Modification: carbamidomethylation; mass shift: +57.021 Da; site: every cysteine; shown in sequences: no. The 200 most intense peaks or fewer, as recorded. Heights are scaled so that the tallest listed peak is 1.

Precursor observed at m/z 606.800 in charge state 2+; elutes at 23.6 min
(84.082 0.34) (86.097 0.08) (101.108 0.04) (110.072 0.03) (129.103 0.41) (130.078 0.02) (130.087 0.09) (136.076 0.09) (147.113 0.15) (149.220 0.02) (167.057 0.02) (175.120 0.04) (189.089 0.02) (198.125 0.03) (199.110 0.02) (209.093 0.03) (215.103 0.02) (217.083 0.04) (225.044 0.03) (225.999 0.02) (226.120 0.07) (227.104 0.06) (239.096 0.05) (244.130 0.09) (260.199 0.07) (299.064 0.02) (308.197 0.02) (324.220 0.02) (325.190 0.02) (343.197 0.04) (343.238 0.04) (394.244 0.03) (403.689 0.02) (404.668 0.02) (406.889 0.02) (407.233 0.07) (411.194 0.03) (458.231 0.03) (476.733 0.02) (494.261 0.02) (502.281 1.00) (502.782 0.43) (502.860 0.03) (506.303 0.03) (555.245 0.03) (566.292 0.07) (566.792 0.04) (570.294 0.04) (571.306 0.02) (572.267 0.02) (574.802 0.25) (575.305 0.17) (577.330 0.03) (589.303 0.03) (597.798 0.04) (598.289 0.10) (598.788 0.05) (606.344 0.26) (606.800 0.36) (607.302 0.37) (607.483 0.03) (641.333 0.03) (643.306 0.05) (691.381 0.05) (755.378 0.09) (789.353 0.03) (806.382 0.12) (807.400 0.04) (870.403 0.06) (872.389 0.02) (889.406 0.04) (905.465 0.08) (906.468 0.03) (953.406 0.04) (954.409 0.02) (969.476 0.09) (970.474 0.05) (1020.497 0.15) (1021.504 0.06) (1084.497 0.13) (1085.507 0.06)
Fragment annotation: 147.113 -> y1; 260.199 -> y2; 407.233 -> y3; 570.294 -> y4; 641.333 -> y5; 755.378 -> y6; 870.403 -> y7; 969.476 -> y8; 1084.497 -> y9; 244.130 -> b2; 343.197 -> b3; 458.231 -> b4; 572.267 -> b5; 643.306 -> b6; 403.689 -> b7^2; 953.406 -> b8; 129.103 -> y1-H2O; 130.087 -> y1-NH3; 691.381 -> y6-CH4SO; 476.733 -> y8-NH3^2; 1020.497 -> y9-CH4SO; 226.120 -> b2-H2O; 227.104 -> b2-NH3; 325.190 -> b3-H2O; 555.245 -> b5-NH3; 789.353 -> b7-NH3; 889.406 -> b8-CH4SO; 101.108 -> a1; 574.802 -> precursor-CH4SO^2; 597.798 -> precursor-H2O^2; 598.289 -> precursor-NH3^2; 606.800 -> precursor^2; 84.082 -> immonium K-NH3; 86.097 -> immonium L/I; 136.076 -> immonium Y; 575.305 -> precursor-CH4SO^2 iso1; 598.788 -> precursor-NH3^2 iso1; 607.302 -> precursor^2 iso1; 954.409 -> b8 iso1; 970.474 -> y8 iso1; 1021.504 -> y9-CH4SO iso1; 1085.507 -> y9 iso1
First choice: KDVDNAYM[+15.9949]IK [0.99]
Mods: oxidation on M8 | Chemical formula: C52H85N13O18S | Calculated mass: 1211.5856 Da | Bonds covered: 9 of 9 | Stretches of unproven order: none

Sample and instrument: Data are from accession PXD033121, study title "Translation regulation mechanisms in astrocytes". The specimen is from Mus musculus. The protease here was trypsin. Peptides were fragmented with HCD and the spectra were recorded on Q Exactive HF.